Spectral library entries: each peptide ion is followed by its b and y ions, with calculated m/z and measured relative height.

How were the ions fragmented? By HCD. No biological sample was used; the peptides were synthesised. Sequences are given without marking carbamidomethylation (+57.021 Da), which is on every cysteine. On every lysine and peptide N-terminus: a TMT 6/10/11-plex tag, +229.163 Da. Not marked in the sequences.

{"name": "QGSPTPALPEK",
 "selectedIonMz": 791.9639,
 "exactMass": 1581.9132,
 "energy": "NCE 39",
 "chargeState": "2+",
 "mz_values": [358.229, 376.276, 415.250, 502.282, 505.318, 599.335, 602.371, 700.383, 715.455, 786.492, 868.473, 883.545, 981.557, 984.593, 1081.646, 1207.652, 1225.699],
 "intensity_values": [0.35, 0.41, 0.26, 0.49, 0.04, 0.01, 1.00, 0.23, 0.14, 0.02, 0.19, 0.20, 0.11, 0.01, 0.05, 0.02, 0.02],
 "ann": ["b1", "y1", "b2", "b3", "y2", "b4", "y3", "b5", "y4", "y5", "b7", "y6", "b8", "y7", "y8", "b10", "y10"]}

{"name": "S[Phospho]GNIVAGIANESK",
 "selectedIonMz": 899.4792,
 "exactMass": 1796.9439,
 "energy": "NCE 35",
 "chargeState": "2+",
 "mz_values": [376.276, 397.169, 454.190, 463.308, 568.233, 592.350, 681.317, 706.393, 777.430, 780.385, 890.514, 908.444, 947.536, 1018.573, 1021.528, 1092.565, 1117.641, 1230.725, 1401.790],
 "intensity_values": [0.62, 0.40, 0.04, 1.00, 0.35, 0.32, 0.34, 0.48, 0.88, 0.31, 0.27, 0.09, 0.71, 0.88, 0.06, 0.04, 0.41, 0.10, 0.11],
 "ann": ["y1", "b1", "b2", "y2", "b3", "y3", "b4", "y4", "y5", "b5", "y6", "b7", "y7", "y8", "b8", "b9", "y9", "y10", "y12"]}

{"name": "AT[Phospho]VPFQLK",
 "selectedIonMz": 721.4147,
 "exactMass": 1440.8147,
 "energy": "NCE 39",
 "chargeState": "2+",
 "mz_values": [301.207, 376.276, 431.273, 480.808, 482.221, 489.360, 581.290, 617.418, 764.487, 861.540, 960.608],
 "intensity_values": [0.57, 0.76, 0.04, 0.01, 0.17, 0.41, 0.05, 0.22, 0.11, 1.00, 0.19],
 "ann": ["b1", "y1", "y5²⁺", "y6²⁺", "b2", "y2", "b3", "y3", "y4", "y5", "y6"]}

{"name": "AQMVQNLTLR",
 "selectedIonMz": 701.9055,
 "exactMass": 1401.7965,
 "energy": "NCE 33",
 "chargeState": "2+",
 "mz_values": [175.119, 301.207, 429.266, 560.306, 659.375, 787.433, 843.505, 901.476, 974.545, 1102.604],
 "intensity_values": [1.00, 0.75, 0.50, 0.50, 0.75, 0.50, 0.25, 0.50, 0.25, 0.25],
 "ann": ["y1", "b1", "b2", "b3", "b4", "b5", "y7", "b6", "y8", "y9"]}

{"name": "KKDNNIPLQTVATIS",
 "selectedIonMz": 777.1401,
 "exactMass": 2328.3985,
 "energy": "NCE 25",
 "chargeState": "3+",
 "mz_values": [219.134, 320.182, 391.219, 530.360, 644.403, 700.945, 806.013, 870.043, 920.567, 970.101, 1005.619, 1056.143, 1400.883],
 "intensity_values": [0.30, 0.09, 0.04, 0.17, 0.09, 1.00, 0.35, 0.70, 0.83, 0.70, 0.87, 0.70, 0.04],
 "ann": ["y2", "y3", "y4", "b3²⁺", "b5²⁺", "b6²⁺", "b8²⁺", "b9²⁺", "b10²⁺", "b11²⁺", "b12²⁺", "b13²⁺", "b6"]}

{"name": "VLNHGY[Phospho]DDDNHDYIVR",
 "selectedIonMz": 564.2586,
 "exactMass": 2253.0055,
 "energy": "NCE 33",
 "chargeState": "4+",
 "mz_values": [175.119, 274.187, 329.239, 347.216, 375.727, 387.271, 401.714, 442.323, 458.735, 497.241, 516.249, 530.558, 550.335, 554.755, 556.366, 566.890, 568.900, 573.762, 612.268, 623.254, 631.276, 642.599, 660.949, 665.362, 669.782, 693.424, 693.972, 726.803, 752.791, 781.301, 802.421, 849.831, 916.464],
 "intensity_values": [0.31, 0.12, 0.13, 0.31, 0.23, 0.22, 0.45, 0.18, 0.60, 0.22, 0.20, 0.16, 0.84, 0.25, 0.97, 0.24, 0.80, 0.12, 0.40, 0.15, 0.09, 0.02, 0.03, 1.00, 0.95, 0.12, 0.02, 0.48, 0.10, 0.48, 0.08, 0.03, 0.02],
 "ann": ["y1", "y2", "b1", "b4²⁺", "b5²⁺", "y3", "y6²⁺", "b2", "y7²⁺", "b6²⁺", "y8²⁺", "b11³⁺", "y4", "b7²⁺", "b3", "y13³⁺", "b12³⁺", "y9²⁺", "b8²⁺", "b13³⁺", "y10²⁺", "y15³⁺", "b14³⁺", "y5", "b9²⁺", "b4", "b15³⁺", "b10²⁺", "y11²⁺", "y12²⁺", "y6", "y13²⁺", "y7"]}

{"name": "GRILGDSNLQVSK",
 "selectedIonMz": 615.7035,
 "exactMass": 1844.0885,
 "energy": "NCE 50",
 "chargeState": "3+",
 "mz_values": [222.150, 278.692, 287.192, 335.234, 363.745, 376.276, 421.258, 443.293, 463.308, 464.774, 521.796, 556.377, 562.376, 578.338, 642.367, 669.461, 690.435, 726.482, 803.519, 841.509, 928.541, 1042.584, 1155.668],
 "intensity_values": [0.35, 0.03, 0.10, 0.03, 0.07, 0.47, 0.95, 0.20, 1.00, 0.12, 0.36, 0.03, 0.38, 0.06, 0.02, 0.02, 0.08, 0.09, 0.02, 0.55, 0.08, 0.29, 0.03],
 "ann": ["b2²⁺", "b3²⁺", "b1", "b4²⁺", "b5²⁺", "y1", "b6²⁺", "b2", "y2", "b7²⁺", "b8²⁺", "b3", "y3", "b9²⁺", "b10²⁺", "b4", "y4", "b5", "y5", "b6", "b7", "b8", "b9"]}

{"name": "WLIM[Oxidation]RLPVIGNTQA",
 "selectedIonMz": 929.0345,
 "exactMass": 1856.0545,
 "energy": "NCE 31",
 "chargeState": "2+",
 "mz_values": [218.114, 319.161, 416.250, 529.334, 603.310, 627.883, 642.418, 684.425, 769.958, 799.431, 820.481, 884.511, 1058.638, 1068.616, 1367.844, 1441.820],
 "intensity_values": [0.25, 0.25, 0.88, 0.62, 0.25, 0.50, 0.38, 0.38, 0.25, 0.50, 0.50, 1.00, 0.12, 0.12, 0.12, 0.25],
 "ann": ["y2", "y3", "b1", "b2", "y6", "b8²⁺", "b3", "b9²⁺", "b11²⁺", "y8", "b12²⁺", "b13²⁺", "b6", "y10", "b9", "y13"]}

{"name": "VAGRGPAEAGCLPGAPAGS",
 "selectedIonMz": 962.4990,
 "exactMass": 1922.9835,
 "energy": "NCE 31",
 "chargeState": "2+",
 "mz_values": [234.108, 329.239, 331.161, 400.276, 402.198, 548.309, 556.273, 613.398, 628.324, 669.357, 670.420, 684.866, 733.393, 761.904, 797.422, 838.510, 845.948, 881.467, 909.978, 967.552, 1038.589, 1095.611, 1255.641, 1368.726, 1522.800, 1524.722, 1593.837, 1595.760],
 "intensity_values": [0.02, 0.07, 0.56, 0.03, 0.06, 0.01, 0.48, 0.03, 0.14, 0.04, 0.01, 0.33, 0.07, 0.37, 1.00, 0.03, 0.05, 0.22, 0.14, 0.08, 0.04, 0.02, 0.06, 0.39, 0.05, 0.03, 0.31, 0.05],
 "ann": ["y3", "b1", "y4", "b2", "y5", "b10²⁺", "y7", "b4", "b11²⁺", "y8", "b5", "b12²⁺", "b13²⁺", "b14²⁺", "b15²⁺", "b7", "b16²⁺", "b17²⁺", "b18²⁺", "b8", "b9", "b10", "b11", "b12", "b14", "y17", "b15", "y18"]}

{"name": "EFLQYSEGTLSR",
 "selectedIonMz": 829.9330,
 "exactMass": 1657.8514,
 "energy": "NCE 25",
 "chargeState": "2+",
 "mz_values": [175.119, 359.213, 506.281, 533.304, 619.365, 662.347, 747.424, 749.379, 910.487, 912.442, 997.519, 1040.501, 1126.562, 1153.585, 1183.583, 1284.631, 1300.653, 1397.715, 1484.747],
 "intensity_values": [0.57, 0.96, 0.55, 1.00, 0.69, 0.09, 0.83, 0.37, 0.41, 0.69, 0.20, 0.55, 0.72, 0.51, 0.16, 0.30, 0.73, 0.12, 0.22],
 "ann": ["y1", "b1", "b2", "y5", "b3", "y6", "b4", "y7", "b5", "y8", "b6", "y9", "b7", "y10", "b8", "b9", "y11", "b10", "b11"]}

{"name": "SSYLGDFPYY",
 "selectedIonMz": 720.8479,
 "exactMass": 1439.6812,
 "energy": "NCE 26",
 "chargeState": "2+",
 "mz_values": [182.081, 345.145, 442.197, 567.298, 589.266, 680.382, 737.403, 852.430, 999.498, 1259.615],
 "intensity_values": [0.02, 0.05, 0.33, 0.04, 0.04, 0.06, 0.02, 0.57, 1.00, 0.05],
 "ann": ["y1", "y2", "y3", "b3", "y4", "b4", "b5", "b6", "b7", "b9"]}

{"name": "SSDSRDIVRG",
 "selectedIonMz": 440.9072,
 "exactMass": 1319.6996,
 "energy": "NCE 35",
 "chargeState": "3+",
 "mz_values": [232.140, 317.202, 331.209, 358.214, 381.701, 401.730, 404.234, 439.214, 444.293, 495.756, 519.261, 545.291, 559.320, 606.293],
 "intensity_values": [0.01, 0.02, 0.05, 0.01, 0.02, 1.00, 0.04, 0.07, 0.09, 0.04, 0.52, 0.03, 0.14, 0.02],
 "ann": ["y2", "b1", "y3", "y6²⁺", "b5²⁺", "y7²⁺", "b2", "b6²⁺", "y4", "b7²⁺", "b3", "b8²⁺", "y5", "b4"]}

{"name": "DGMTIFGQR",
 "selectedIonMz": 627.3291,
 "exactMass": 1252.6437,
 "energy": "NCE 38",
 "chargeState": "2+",
 "mz_values": [175.119, 303.178, 345.197, 360.199, 402.219, 507.267, 533.259, 620.352, 634.307, 721.399, 747.391, 852.440, 894.459, 909.461, 951.481, 1079.539],
 "intensity_values": [0.90, 0.05, 0.52, 0.11, 0.16, 0.18, 0.34, 0.11, 1.00, 0.13, 0.80, 0.06, 0.27, 0.75, 0.19, 0.17],
 "ann": ["y1", "y2", "b1", "y3", "b2", "y4", "b3", "y5", "b4", "y6", "b5", "y7", "b6", "y8", "b7", "b8"]}